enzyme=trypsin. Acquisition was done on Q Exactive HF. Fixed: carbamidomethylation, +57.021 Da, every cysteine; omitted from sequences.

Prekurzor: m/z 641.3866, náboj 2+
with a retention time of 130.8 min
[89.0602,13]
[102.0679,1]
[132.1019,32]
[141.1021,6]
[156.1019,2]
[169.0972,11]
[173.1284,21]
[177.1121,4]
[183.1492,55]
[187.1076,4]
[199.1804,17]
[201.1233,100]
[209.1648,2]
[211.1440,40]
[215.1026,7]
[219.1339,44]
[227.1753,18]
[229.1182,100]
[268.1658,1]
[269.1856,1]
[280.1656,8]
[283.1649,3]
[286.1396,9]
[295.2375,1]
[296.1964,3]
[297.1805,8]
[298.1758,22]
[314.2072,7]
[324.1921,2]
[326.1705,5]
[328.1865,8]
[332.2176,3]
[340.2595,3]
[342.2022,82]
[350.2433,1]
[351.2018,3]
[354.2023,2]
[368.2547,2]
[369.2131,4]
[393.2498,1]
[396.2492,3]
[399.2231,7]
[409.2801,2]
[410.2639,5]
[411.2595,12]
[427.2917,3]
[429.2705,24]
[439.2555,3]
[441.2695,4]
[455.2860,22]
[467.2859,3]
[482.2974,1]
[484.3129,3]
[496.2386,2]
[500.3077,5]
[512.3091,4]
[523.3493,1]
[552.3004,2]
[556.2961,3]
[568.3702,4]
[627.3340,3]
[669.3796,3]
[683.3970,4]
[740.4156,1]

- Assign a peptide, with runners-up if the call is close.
  1. DLLLLDVAPLSL (99%)

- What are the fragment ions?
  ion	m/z
y1	132.1019
int(AP-CO)	141.1021
int(AP)	169.0972
int(PL-CO)	183.1492
int(DV-CO)	187.1076
int(LL-CO)	199.1804
a2	201.1233
int(PL)	211.1440
int(DV)	215.1026
y2	219.1339
int(LL)	227.1753
b2	229.1182
int(VAP)	268.1658
int(PLS-H2O)	280.1656
int(DVA)	286.1396
int(PLS)	298.1758
a3	314.2072
b3-H2O	324.1921
int(LDV)	328.1865
y3	332.2176
int(LLL)	340.2595
b3	342.2022
int(APLS)	369.2131
int(LDVA)	399.2231
y4-H2O	411.2595
a4	427.2917
y4	429.2705
int(LLDV)	441.2695
b4	455.2860
y5-H2O	482.2974
y5	500.3077
b5	568.3702
b6	683.3970

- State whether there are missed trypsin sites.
  No.

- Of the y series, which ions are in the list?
  y1, y2, y3, y4 and y5.

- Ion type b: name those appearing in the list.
  b2, b3, b4, b5 and b6.